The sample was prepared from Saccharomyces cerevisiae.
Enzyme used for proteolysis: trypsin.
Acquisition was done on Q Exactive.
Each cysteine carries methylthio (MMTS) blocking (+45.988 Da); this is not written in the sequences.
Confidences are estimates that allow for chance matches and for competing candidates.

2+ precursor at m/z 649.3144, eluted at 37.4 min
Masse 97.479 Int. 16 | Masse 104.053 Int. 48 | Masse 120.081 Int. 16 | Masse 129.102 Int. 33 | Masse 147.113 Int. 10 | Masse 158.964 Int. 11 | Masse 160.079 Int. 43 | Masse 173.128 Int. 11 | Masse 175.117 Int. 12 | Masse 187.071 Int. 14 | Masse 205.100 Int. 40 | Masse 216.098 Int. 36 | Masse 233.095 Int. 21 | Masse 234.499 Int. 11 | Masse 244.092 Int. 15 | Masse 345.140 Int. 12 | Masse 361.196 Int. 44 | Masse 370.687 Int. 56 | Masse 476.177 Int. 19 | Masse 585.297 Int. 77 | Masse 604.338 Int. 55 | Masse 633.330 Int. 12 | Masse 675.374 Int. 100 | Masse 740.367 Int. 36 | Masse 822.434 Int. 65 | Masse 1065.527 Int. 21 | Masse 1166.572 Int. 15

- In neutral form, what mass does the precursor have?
  Subtract 1.00728 from the m/z and multiply the result by 2: 1296.614 Da.

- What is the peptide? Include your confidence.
  - MTNEFAGGTNKK - high, 99%

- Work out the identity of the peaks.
  y7 (675.374); y8 (822.434); y6 (604.338); imm M (104.053); a2 (205.100); int TN (216.098); y1-18 (129.102); b2 (233.095); y10 (1065.527); b4 (476.177); imm F (120.081); y11 (1166.572); int NE (244.092); int TNE (345.140); y1 (147.113)

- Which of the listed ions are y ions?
  y1, y6, y7, y8, y10 and y11.

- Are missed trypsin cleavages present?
  The chain stayed uncut after K11, which makes 1.